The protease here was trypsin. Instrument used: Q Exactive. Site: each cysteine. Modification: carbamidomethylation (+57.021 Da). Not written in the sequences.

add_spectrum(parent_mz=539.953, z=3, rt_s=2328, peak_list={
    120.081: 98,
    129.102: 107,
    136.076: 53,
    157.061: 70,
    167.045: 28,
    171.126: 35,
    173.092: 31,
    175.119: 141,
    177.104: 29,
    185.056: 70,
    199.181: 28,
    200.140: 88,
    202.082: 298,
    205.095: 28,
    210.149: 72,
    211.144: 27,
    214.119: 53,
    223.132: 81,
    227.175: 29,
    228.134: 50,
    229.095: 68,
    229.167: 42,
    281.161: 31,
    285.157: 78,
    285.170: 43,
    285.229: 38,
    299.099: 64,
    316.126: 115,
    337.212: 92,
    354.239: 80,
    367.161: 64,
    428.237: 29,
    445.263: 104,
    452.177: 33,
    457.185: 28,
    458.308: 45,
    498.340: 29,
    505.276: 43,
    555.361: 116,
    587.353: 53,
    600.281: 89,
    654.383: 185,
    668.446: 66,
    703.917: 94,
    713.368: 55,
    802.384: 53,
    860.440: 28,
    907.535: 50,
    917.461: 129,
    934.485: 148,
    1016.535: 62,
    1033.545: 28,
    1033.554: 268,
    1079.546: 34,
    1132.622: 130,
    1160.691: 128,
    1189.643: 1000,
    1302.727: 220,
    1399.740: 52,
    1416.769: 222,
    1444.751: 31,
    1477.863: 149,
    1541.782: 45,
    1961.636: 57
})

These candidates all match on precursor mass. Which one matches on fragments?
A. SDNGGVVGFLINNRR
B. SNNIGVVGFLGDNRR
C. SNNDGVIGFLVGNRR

B
b and y ions matched: 3 for A, 11 for B and 7 for C.

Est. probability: 99%
Ion assignments:
- immonium F, 120.081
- y1, 175.119
- b2-NH3, 185.056
- int(NI-CO), 200.140
- b2, 202.082
- int(GF), 205.095
- y3++, 223.132
- int(NI), 228.134
- int(NN), 229.095
- int(NIG), 285.157
- b3-NH3, 299.099
- b3, 316.126
- y3-NH3, 428.237
- y3, 445.263
- y5-NH3, 600.281
- y6-NH3, 713.368
- y7-NH3, 860.440
- y8-NH3, 917.461
- y8, 934.485
- y9-NH3, 1016.535
- y9, 1033.554
- y10, 1132.622
- y11, 1189.643
- y12, 1302.727
- y13-NH3, 1399.740
- y13, 1416.769